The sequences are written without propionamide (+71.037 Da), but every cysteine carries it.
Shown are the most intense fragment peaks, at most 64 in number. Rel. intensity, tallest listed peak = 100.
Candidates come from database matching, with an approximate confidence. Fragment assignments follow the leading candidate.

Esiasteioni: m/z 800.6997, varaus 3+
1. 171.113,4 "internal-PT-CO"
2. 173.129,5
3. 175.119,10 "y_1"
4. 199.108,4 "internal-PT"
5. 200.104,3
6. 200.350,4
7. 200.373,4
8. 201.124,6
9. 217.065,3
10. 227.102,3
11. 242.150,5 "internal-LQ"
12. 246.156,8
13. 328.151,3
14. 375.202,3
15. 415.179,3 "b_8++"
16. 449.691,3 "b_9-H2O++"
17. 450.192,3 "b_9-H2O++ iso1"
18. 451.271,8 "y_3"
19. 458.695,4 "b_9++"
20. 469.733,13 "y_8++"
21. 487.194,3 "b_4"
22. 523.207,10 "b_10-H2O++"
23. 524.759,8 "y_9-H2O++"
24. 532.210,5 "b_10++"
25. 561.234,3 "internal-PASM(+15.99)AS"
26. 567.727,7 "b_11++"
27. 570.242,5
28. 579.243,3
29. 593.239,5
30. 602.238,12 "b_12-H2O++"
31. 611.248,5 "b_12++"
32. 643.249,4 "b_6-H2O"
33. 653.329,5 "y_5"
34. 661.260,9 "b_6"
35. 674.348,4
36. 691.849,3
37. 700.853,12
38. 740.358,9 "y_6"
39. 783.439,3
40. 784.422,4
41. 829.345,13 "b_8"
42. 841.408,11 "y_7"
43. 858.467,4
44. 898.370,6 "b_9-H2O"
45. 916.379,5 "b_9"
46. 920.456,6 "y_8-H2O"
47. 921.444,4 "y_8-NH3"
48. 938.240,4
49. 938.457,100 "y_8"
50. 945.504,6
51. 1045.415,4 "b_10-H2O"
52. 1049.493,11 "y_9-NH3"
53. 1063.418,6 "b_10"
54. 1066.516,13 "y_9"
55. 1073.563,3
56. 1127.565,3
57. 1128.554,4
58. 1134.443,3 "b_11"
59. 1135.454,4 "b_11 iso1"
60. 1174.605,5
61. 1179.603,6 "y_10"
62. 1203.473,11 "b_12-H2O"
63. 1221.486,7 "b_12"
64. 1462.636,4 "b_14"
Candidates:
* DSFHSSPASM(+15.99)ASLQPTSSDIYR (99%)
PTMs: oxidation on M10 | Molecular formula: C101H154N28O38S | Calculated mass: 2399.0700 Da | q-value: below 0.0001 | From protein: DAB adaptor protein 2 (DAB2, F1N371) | Residues: 739-760 | Species: Bos taurus | Precursor neutral mass: 2399.077 Da | Stretches of unproven order: D1-H4, P7-A8, S18-D19, I20-Y21
Likely interfering peptide: LSPETQSAIEQEIR (2+), giving b_2 at 201.124, y_5 at 674.348, y_7 at 858.467, y_8 at 945.504, y_9 at 1073.563, y_10 at 1174.605

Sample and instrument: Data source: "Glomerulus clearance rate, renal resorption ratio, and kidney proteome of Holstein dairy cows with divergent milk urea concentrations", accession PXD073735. The sample material stems from Bos taurus. Experimental condition: strain: German Holstein; material: kidney cortex and medulla; medium: total mixed ration, 15% crude protein. The peptides come from proteins digested with trypsin. Data acquired on Q Exactive HF.